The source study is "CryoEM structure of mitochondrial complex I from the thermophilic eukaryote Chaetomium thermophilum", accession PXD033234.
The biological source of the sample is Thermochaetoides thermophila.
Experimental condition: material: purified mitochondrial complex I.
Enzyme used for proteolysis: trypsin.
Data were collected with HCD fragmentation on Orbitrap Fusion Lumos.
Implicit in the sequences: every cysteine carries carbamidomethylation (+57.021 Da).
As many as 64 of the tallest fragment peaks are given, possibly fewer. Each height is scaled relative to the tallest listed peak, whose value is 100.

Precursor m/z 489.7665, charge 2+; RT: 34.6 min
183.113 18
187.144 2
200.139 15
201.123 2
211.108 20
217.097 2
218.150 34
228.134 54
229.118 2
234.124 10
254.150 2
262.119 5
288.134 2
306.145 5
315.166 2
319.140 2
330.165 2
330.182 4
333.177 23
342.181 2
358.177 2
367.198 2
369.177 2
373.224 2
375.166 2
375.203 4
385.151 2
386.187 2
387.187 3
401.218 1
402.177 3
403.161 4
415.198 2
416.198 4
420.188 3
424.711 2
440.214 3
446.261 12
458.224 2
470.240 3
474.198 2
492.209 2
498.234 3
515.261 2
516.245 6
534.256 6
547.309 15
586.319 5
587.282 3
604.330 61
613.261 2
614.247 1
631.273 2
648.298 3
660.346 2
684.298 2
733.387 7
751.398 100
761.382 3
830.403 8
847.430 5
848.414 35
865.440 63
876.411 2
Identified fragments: 200.14 a2, 201.12 y2-NH3, 211.11 b2-NH3, 218.15 y2, 228.13 b2, 229.12 internal ID, 234.12 internal NF-CO, 262.12 internal NF, 288.13 internal FGT-H2O, 306.15 internal FGT, 315.17 y3-H2O, 319.14 internal NFG, 330.17 internal TID, 333.18 y3, 358.18 b3-NH3, 367.20 y7-H2O 2+, 375.20 b3, 387.19 internal GTID, 415.20 b4-NH3, 420.19 internal NFGT, 424.71 y8-NH3 2+, 446.26 y4, 515.26 b5-H2O, 516.25 b5-NH3, 547.31 y5, 586.32 y6-H2O, 604.33 y6, 733.39 y7-H2O, 751.40 y7, 761.38 b7, 847.43 y8-H2O, 848.41 y8-NH3, 865.44 y8
Possible peptides:
1) INFGTIDAK (0.99)
Mods: none
Precursor error: +0.3 ppm
Intensity explained: 84%
Backbone bonds with an ion: 7 of 8
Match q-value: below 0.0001
Protein: Protein disulfide-isomerase (CTHT_0067360, G0SGS2)
Protein's organism: Chaetomium thermophilum
Order not fixed by the main ion series: A8-K9